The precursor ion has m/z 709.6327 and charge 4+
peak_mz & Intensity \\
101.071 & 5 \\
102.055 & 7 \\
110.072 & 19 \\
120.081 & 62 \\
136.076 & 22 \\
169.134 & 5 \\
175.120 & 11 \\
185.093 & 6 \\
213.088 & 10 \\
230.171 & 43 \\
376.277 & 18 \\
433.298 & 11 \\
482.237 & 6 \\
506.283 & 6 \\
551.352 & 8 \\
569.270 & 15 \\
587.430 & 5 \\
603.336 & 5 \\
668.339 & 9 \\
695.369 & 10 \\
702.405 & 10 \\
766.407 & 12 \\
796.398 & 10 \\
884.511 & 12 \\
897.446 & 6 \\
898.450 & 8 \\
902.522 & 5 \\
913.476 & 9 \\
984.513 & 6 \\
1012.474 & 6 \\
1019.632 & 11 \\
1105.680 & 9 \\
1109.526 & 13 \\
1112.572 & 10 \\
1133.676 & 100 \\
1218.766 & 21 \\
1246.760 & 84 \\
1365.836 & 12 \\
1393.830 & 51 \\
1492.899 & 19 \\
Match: (+229.16)-K(+229.16)PSTFNLFVFSPDTGAVSGSYR
Probability: 0.99
Other possibilities: none found
Modifications: a TMT 6/10/11-plex tag on the N-terminus and a TMT 6/10/11-plex tag on K1
Monoisotopic mass: 2834.5009 Da
Mass error: +0.3 ppm
Intensity explained: 76%
Cleavages seen: 14 of 21
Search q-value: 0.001
Species: Homo sapiens
Neutral mass: 2834.502 Da
Peak identities: b6 = 1133.676, b7 = 1246.760, imm(F) = 120.081, b8 = 1393.830, whole tag = 230.171, imm(Y) = 136.076, a7 = 1218.766, b9 = 1492.899, y5 = 569.270, y11 = 1109.526, a8 = 1365.836, y1 = 175.120, b5 = 1019.632, y8 = 796.398, int(PD) = 213.088, a6 = 1105.680, y6 = 668.339, y10 = 1012.474, y4 = 482.237, int(PS) = 185.093, y9 = 897.446, b1 = 587.430

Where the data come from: The specimen is from Homo sapiens. The proteins had been digested by trypsin. What were the spectra measured on? Q Exactive HF-X. The software merged each recognised isotope cluster into one peak at charge 1.